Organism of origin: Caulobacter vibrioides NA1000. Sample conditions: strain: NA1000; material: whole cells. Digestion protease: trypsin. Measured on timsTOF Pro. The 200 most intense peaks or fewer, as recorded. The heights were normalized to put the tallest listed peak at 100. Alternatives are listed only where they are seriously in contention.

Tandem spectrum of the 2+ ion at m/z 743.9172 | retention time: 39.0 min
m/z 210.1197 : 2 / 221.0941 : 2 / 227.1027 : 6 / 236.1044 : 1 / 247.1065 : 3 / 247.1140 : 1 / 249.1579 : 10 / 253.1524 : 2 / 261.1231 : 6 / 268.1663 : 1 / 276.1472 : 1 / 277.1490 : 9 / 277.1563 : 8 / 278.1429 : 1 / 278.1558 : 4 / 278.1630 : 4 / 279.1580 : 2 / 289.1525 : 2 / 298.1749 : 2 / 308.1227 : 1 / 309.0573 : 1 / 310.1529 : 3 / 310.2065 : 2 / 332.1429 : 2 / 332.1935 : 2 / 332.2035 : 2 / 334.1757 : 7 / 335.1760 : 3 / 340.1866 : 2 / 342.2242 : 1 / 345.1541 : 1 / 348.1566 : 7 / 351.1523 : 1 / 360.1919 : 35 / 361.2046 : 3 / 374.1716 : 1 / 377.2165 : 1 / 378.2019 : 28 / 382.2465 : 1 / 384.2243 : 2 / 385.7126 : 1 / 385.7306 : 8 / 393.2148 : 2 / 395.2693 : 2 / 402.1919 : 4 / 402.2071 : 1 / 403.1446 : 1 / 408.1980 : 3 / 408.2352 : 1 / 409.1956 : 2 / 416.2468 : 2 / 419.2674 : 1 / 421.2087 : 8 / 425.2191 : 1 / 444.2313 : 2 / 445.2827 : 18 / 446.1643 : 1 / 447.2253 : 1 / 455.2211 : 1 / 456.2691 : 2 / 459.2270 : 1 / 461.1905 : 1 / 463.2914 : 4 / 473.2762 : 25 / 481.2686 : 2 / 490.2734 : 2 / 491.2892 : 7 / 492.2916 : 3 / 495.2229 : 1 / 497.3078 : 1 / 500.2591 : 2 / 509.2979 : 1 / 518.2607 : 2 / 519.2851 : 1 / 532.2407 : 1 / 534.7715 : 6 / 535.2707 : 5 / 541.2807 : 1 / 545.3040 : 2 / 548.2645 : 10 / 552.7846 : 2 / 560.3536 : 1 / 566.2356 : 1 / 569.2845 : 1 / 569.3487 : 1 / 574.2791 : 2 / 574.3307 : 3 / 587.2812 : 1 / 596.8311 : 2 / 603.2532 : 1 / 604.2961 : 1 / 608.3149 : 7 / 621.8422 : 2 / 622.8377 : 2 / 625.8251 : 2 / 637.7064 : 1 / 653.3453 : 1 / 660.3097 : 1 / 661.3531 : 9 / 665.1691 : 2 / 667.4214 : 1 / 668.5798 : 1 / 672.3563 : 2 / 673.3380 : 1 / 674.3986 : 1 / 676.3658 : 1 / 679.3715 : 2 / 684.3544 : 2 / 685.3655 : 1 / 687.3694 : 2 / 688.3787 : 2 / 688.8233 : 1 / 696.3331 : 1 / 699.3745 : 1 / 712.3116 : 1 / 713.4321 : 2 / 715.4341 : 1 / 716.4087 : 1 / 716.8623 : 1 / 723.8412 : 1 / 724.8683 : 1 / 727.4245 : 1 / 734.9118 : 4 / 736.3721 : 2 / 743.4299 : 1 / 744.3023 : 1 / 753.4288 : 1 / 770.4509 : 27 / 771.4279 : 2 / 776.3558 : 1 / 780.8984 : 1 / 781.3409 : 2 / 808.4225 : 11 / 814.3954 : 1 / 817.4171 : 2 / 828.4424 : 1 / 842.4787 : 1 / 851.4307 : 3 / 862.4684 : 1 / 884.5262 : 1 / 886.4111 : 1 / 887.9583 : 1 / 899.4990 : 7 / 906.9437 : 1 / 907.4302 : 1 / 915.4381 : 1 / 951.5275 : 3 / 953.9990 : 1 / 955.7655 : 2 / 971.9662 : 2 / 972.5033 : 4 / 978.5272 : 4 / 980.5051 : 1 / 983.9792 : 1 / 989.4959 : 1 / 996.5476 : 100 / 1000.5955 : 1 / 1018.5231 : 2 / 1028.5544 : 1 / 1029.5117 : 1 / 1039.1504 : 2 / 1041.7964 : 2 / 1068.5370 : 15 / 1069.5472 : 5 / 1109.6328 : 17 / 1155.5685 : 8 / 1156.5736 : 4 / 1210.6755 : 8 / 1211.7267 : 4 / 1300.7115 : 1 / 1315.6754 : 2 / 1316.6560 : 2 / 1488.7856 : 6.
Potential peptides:
1) LYTLPEPVTLNAR | 99%
Error: +0.5 ppm
Share of listed intensity explained: 47%
Protein: DUF4139 domain-containing protein (CCNA_01089, A0A0H3C7A5)
Protein positions: 368-380
Precursor neutral mass: 1485.820 Da
Residues whose order the peaks leave open: P7-V8, N11-R13
Peak labels:
360.1919  y3 +NAR
473.2762  y4 +L
574.3307  y5 +T
770.4509  y7 +PV
385.7306  y7 2+
899.4990  y8 +E
996.5476  y9 +P
1109.6328  y10 +L
1210.6755  y11 +T
687.3694  y12 2+ +Y
277.1563  b2 +LY
378.2019  b3 +T
491.2892  b4 +L
753.4288  y7-NH3
377.2165  y7-NH3 2+
978.5272  y9-H2O
490.2734  y9-NH3 2+
596.8311  y11-H2O 2+
699.3745  b6-H2O
249.1579  a2
463.2914  a4
734.9118  precursor-H2O 2+
227.1027  internal PE
298.1749  internal PVT
340.1866  internal LPE
492.2916  b4 iso1
Another precursor seems to contribute: GYLSPYFITNADK, 2+, precursor 744.87. Ions: b2 221.0941, b3 334.1757, b4 421.2087, b5 518.2607, y5 548.2645, y6 661.3531, y7 808.4225, y9 1068.5370, y10 1155.5685, b10 1156.5736